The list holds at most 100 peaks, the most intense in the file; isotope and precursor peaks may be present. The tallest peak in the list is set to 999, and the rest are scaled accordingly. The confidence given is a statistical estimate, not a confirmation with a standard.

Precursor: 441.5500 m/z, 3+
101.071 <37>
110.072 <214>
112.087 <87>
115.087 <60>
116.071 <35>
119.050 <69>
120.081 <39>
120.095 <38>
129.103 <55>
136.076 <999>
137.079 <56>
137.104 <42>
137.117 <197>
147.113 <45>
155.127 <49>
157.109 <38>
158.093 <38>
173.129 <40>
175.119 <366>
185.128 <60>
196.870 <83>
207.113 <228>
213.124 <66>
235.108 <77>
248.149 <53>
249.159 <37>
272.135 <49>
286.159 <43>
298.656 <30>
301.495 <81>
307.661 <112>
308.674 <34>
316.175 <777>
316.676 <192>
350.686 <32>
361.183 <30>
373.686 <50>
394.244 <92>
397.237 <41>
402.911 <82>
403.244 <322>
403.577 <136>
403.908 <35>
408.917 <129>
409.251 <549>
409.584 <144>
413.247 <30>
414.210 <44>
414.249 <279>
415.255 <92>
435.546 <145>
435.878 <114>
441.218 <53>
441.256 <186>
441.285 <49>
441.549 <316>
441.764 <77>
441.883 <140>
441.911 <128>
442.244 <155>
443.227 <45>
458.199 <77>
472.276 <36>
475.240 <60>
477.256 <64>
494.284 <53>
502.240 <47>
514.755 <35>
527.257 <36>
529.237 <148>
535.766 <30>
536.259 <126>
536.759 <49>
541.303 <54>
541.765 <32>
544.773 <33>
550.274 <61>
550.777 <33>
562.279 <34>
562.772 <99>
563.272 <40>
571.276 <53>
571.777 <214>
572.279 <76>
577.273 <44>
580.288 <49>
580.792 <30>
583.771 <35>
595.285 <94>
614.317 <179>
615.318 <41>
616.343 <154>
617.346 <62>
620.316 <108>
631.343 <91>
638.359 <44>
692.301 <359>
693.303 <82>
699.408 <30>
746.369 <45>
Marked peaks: 175.119 -> y1, 494.284 -> y3, 631.343 -> y4, 316.175 -> y4^2, 746.369 -> y5, 373.686 -> y5^2, 544.773 -> y8^2, 580.288 -> y9^2, 235.108 -> b2, 577.273 -> b5, 692.301 -> b6, 157.109 -> y1-H2O, 158.093 -> y1-NH3, 477.256 -> y3-NH3, 614.317 -> y4-NH3, 307.661 -> y4-NH3^2, 443.227 -> y6-NH3^2, 535.766 -> y8-H2O^2, 536.259 -> y8-NH3^2, 571.777 -> y9-NH3^2, 207.113 -> a2, 435.546 -> parent-H2O^3, 441.549 -> parent^3, 272.135 -> int. DR, 414.210 -> int. AADR, 458.199 -> int. ADRN(deam), 110.072 -> imm. H, 112.087 -> imm. R-NH3, 136.076 -> imm. Y, 137.079 -> imm. Y M+1, 316.676 -> y4^2 M+1, 435.878 -> parent-H2O^3 M+1, 441.883 -> parent^3 M+1, 536.759 -> y8-NH3^2 M+1, 572.279 -> y9-NH3^2 M+1, 580.792 -> y9^2 M+1, 615.318 -> y4-NH3 M+1, 693.303 -> b6 M+1
Best match: YAADRN(deam)HYRR
Conf.: 0.99
Chemical formula: C56H83N21O17; Protein match: Y-box-binding protein 1 (YBX1, P67809); Organism: Homo sapiens

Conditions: Material from Homo sapiens was analysed. Experimental condition: strain: HEK293; material: cells; extract: total proteome; method: SILAC labelling; fraction: 12. The digestion used trypsin. The data were collected using HCD fragmentation.